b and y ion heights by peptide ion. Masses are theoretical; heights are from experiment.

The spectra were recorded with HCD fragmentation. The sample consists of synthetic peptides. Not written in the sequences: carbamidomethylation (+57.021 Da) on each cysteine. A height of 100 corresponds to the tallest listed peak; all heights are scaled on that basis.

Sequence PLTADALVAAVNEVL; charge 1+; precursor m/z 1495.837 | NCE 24
<pre>
mass=498.26;height=8 <b5>
mass=569.29;height=8 <b6>
mass=682.38;height=31 <b7>
mass=781.45;height=61 <b8>
mass=814.47;height=4 <y8>
mass=852.48;height=55 <b9>
mass=923.52;height=74 <b10>
mass=1022.59;height=81 <b11>
mass=1136.63;height=26 <b12>
mass=1265.67;height=60 <b13>
mass=1364.74;height=100 <b14>
</pre>

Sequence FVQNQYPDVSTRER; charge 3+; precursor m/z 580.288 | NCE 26
<pre>
mass=175.12;height=8 <y1>
mass=247.14;height=20 <b2>
mass=374.21;height=12 <y6 2+>
mass=375.20;height=8 <b3>
mass=480.25;height=32 <y8 2+>
mass=489.25;height=3 <b4>
mass=561.78;height=43 <y9 2+>
mass=617.30;height=10 <b5>
mass=625.81;height=20 <y10 2+>
mass=682.83;height=57 <y11 2+>
mass=746.86;height=100 <y12 2+>
mass=796.39;height=15 <y13 2+>
</pre>

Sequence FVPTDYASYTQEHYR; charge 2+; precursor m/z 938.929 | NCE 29
<pre>
mass=175.12;height=3 <y1>
mass=247.14;height=5 <b2>
mass=338.18;height=4 <y2>
mass=475.24;height=5 <y3>
mass=542.25;height=2 <y8 2+>
mass=577.76;height=1 <y9 2+>
mass=604.28;height=4 <y4>
mass=659.30;height=2 <y10 2+>
mass=716.81;height=4 <y11 2+>
mass=723.33;height=1 <b6>
mass=732.34;height=4 <y5>
mass=767.33;height=4 <y12 2+>
mass=794.37;height=1 <b7>
mass=815.86;height=100 <y13 2+>
mass=833.39;height=12 <y6>
mass=865.39;height=2 <y14 2+>
mass=996.45;height=9 <y7>
mass=1083.49;height=22 <y8>
mass=1154.52;height=18 <y9>
mass=1317.59;height=10 <y10>
mass=1432.61;height=9 <y11>
mass=1533.66;height=4 <y12>
mass=1630.71;height=14 <y13>
</pre>

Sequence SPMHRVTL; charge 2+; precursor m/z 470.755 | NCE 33
<pre>
mass=132.10;height=7 <y1>
mass=185.09;height=26 <b2>
mass=233.15;height=11 <y2>
mass=305.15;height=12 <b5 2+>
mass=313.19;height=16 <y5 2+>
mass=354.68;height=8 <b6 2+>
mass=378.71;height=16 <y6 2+>
mass=405.21;height=9 <b7 2+>
mass=427.24;height=52 <y7 2+>
mass=453.19;height=2 <b4>
mass=488.32;height=22 <y4>
mass=609.29;height=7 <b5>
mass=625.38;height=100 <y5>
mass=708.36;height=3 <b6>
mass=756.42;height=99 <y6>
mass=809.41;height=2 <b7>
mass=853.47;height=12 <y7>
</pre>

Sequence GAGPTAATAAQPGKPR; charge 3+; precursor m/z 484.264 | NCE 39
<pre>
mass=129.07;height=11 <b2>
mass=175.12;height=6 <y1>
mass=186.09;height=3 <b3>
mass=272.17;height=11 <y2>
mass=277.67;height=16 <y5 2+>
mass=283.14;height=3 <b4>
mass=400.27;height=3 <y3>
mass=412.74;height=2 <y8 2+>
mass=457.29;height=11 <y4>
mass=463.26;height=6 <y9 2+>
mass=498.78;height=6 <y10 2+>
mass=534.30;height=4 <y11 2+>
mass=554.34;height=100 <y5>
mass=584.83;height=3 <y12 2+>
mass=682.40;height=8 <y6>
mass=753.44;height=17 <y7>
mass=824.47;height=13 <y8>
mass=925.52;height=8 <y9>
mass=996.56;height=6 <y10>
mass=1067.60;height=3 <y11>
mass=1168.64;height=2 <y12>
</pre>

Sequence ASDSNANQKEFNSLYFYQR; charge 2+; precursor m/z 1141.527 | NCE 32
<pre>
mass=159.08;height=3 <b2>
mass=175.12;height=19 <y1>
mass=274.10;height=7 <b3>
mass=303.18;height=16 <y2>
mass=361.14;height=6 <b4>
mass=466.24;height=29 <y3>
mass=475.18;height=10 <b5>
mass=546.22;height=12 <b6>
mass=613.31;height=40 <y4>
mass=660.26;height=8 <b7>
mass=747.87;height=6 <y11 2+>
mass=776.37;height=43 <y5>
mass=788.32;height=8 <b8>
mass=868.92;height=7 <y13 2+>
mass=889.46;height=17 <y6>
mass=904.44;height=11 <y14 2+>
mass=916.41;height=3 <b9>
mass=961.46;height=3 <y15 2+>
mass=976.49;height=36 <y7>
mass=1004.98;height=18 <y16 2+>
mass=1045.45;height=11 <b10>
mass=1062.49;height=5 <y17 2+>
mass=1090.53;height=50 <y8>
mass=1106.01;height=5 <y18 2+>
mass=1192.52;height=4 <b11>
mass=1237.60;height=93 <y9>
mass=1306.57;height=3 <b12>
mass=1366.64;height=100 <y10>
mass=1494.74;height=63 <y11>
mass=1622.80;height=27 <y12>
mass=1736.84;height=25 <y13>
mass=1807.88;height=11 <y14>
</pre>

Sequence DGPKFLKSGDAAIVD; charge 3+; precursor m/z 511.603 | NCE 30
<pre>
mass=134.04;height=89 <y1>
mass=173.06;height=3 <b2>
mass=233.11;height=49 <y2>
mass=270.11;height=3 <b3>
mass=398.20;height=6 <b4>
mass=465.76;height=6 <b9 2+>
mass=523.27;height=17 <b10 2+>
mass=545.27;height=8 <b5>
mass=558.79;height=18 <b11 2+>
mass=594.31;height=100 <b12 2+>
mass=650.85;height=49 <b13 2+>
mass=658.36;height=53 <b6>
mass=786.45;height=12 <b7>
mass=873.48;height=5 <b8>
mass=930.50;height=2 <b9>
mass=1045.53;height=5 <b10>
mass=1187.61;height=8 <b12>
mass=1300.69;height=3 <b13>
</pre>

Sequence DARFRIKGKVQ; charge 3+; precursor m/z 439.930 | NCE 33
<pre>
mass=147.08;height=100 <y1>
mass=187.07;height=3 <b2>
mass=246.14;height=9 <y2>
mass=323.67;height=7 <b5 2+>
mass=336.72;height=1 <y6 2+>
mass=343.17;height=2 <b3>
mass=414.77;height=1 <y7 2+>
mass=431.26;height=2 <y4>
mass=444.26;height=3 <b7 2+>
mass=472.77;height=6 <b8 2+>
mass=488.31;height=4 <y8 2+>
mass=536.82;height=72 <b9 2+>
mass=559.36;height=2 <y5>
mass=586.36;height=29 <b10 2+>
mass=759.43;height=1 <b6>
</pre>

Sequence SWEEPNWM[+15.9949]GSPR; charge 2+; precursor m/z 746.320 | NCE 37
<pre>
mass=175.12;height=8 <y1>
mass=272.17;height=22 <y2>
mass=274.12;height=100 <b2>
mass=359.20;height=4 <y3>
mass=375.17;height=2 <y6 2+>
mass=403.16;height=18 <b3>
mass=416.23;height=26 <y4>
mass=432.20;height=1 <y7 2+>
mass=480.72;height=9 <y8 2+>
mass=532.20;height=2 <b4>
mass=563.26;height=11 <y5>
mass=749.34;height=8 <y6>
mass=863.38;height=7 <y7>
mass=960.44;height=38 <y8>
mass=1089.48;height=7 <y9>
mass=1218.52;height=7 <y10>
</pre>

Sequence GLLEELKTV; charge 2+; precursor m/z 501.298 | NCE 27
<pre>
mass=118.09;height=14 <y1>
mass=171.11;height=45 <b2>
mass=219.13;height=32 <y2>
mass=284.20;height=32 <b3>
mass=347.23;height=27 <y3>
mass=359.70;height=2 <y6 2+>
mass=413.24;height=10 <b4>
mass=416.24;height=51 <y7 2+>
mass=460.31;height=23 <y4>
mass=472.79;height=2 <y8 2+>
mass=542.28;height=10 <b5>
mass=589.36;height=57 <y5>
mass=655.37;height=16 <b6>
mass=718.40;height=100 <y6>
mass=783.46;height=5 <b7>
mass=831.48;height=62 <y7>
mass=884.51;height=21 <b8>
</pre>

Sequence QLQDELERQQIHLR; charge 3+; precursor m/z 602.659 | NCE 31
<pre>
mass=175.12;height=27 <y1>
mass=242.15;height=14 <b2>
mass=425.26;height=16 <y3>
mass=475.79;height=15 <y7 2+>
mass=540.31;height=25 <y8 2+>
mass=570.79;height=5 <b9 2+>
mass=596.85;height=20 <y9 2+>
mass=661.37;height=44 <y10 2+>
mass=718.88;height=84 <y11 2+>
mass=782.91;height=100 <y12 2+>
</pre>